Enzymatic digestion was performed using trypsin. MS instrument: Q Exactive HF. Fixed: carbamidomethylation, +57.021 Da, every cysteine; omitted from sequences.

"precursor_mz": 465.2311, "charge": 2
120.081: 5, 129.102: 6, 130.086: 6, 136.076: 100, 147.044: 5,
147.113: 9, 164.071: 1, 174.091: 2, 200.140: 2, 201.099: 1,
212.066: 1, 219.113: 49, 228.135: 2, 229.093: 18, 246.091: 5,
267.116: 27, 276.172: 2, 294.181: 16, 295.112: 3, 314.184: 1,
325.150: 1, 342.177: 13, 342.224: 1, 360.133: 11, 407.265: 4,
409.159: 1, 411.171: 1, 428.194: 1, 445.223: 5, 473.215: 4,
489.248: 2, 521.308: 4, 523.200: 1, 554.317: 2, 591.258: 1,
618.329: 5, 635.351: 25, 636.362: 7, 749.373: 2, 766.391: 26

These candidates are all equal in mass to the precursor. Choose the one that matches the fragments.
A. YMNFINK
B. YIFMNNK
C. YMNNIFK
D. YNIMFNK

Option C.

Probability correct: 99%
What each peak is: imm. F 120.081; y1-H2O 129.102; y1-NH3 130.086; imm. Y 136.076; y1 147.113; internal NI-CO 200.140; internal NN-CO 201.099; internal NI 228.135; internal NN 229.093; internal MN 246.091; a2 267.116; y2-H2O 276.172; y2 294.181; b2 295.112; internal NNI 342.177; internal MNN 360.133; y3 407.265; internal MNNI 473.215; internal NNIF 489.248; y4 521.308; b4 523.200; y5-NH3 618.329; y5 635.351; y6-NH3 749.373; y6 766.391